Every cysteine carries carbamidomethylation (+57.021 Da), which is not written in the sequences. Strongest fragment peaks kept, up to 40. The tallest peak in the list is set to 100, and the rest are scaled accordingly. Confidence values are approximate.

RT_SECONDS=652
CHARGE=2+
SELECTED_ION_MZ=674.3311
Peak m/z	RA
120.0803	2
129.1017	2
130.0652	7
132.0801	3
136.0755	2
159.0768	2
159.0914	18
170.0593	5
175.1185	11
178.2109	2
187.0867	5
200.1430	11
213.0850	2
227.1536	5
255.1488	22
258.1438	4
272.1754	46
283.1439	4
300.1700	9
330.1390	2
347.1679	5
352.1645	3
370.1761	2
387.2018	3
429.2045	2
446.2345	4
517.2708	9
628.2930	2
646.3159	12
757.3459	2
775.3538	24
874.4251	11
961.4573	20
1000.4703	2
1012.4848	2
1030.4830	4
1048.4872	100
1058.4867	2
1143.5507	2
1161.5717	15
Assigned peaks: 159.0914 = Imm-W | 175.1185 = y1 | 272.1754 = a2 | 300.1700 = b2 | 330.1390 = y3-17 | 347.1679 = y3 | 387.2018 = b3 | 429.2045 = y4-17 | 446.2345 = y4 | 517.2708 = y5 | 646.3159 = y6 | 757.3459 = y7-18 | 775.3538 = y7 | 874.4251 = y8 | 961.4573 = y9 | 1030.4830 = y10-18 | 1048.4872 = y10 | 1143.5507 = y11-18 | 1161.5717 = y11
Candidates:
- WLSSVEEAVGDR [very strong, 99%]
Formula: C58H90N16O21
Calculated monoisotopic mass: 1346.6466 Da
Explained intensity: 77%
Measured neutral mass: 1346.648 Da

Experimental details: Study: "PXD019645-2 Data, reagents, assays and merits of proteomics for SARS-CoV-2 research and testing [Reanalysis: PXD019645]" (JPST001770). Proteins were subjected to digestion with trypsin. Tandem mass spectra were obtained on Orbitrap Fusion Lumos.